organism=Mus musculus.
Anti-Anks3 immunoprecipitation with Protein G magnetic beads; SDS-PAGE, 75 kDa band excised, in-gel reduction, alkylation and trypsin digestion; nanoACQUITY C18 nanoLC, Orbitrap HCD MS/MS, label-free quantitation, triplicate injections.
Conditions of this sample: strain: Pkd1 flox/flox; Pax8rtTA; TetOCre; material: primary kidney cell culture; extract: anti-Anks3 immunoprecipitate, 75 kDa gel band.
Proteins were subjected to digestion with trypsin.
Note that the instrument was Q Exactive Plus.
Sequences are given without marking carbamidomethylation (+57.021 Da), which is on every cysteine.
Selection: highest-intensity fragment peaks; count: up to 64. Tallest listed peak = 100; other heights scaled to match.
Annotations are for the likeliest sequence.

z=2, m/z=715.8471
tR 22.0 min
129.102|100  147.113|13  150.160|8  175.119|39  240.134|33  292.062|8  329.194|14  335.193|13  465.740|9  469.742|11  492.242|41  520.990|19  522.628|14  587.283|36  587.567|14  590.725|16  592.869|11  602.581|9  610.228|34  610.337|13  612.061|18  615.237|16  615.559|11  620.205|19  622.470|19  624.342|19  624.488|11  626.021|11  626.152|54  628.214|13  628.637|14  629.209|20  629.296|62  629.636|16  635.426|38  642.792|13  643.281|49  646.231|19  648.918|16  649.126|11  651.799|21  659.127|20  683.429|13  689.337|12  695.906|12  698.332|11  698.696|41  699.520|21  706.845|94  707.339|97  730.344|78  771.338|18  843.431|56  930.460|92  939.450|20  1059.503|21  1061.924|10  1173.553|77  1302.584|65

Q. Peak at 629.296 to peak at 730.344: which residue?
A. With a residue mass of 101.048, threonine (T) matches the gap of 101.048.

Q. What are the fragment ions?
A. 175.119 y1, 492.242 y4, 629.296 y5, 730.344 y6, 843.431 y7, 930.460 y8, 465.740 y8++, 1059.503 y9, 1173.553 y10, 587.283 y10++, 1302.584 y11, 651.799 y11++, 939.450 b8, 642.792 y11-H2O++, 643.281 y11-NH3++, 240.134 b2-H2O, 706.845 parent-H2O++, 707.339 parent-NH3++

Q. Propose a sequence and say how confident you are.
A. KENESLTHSTER
Probability correct: 0.99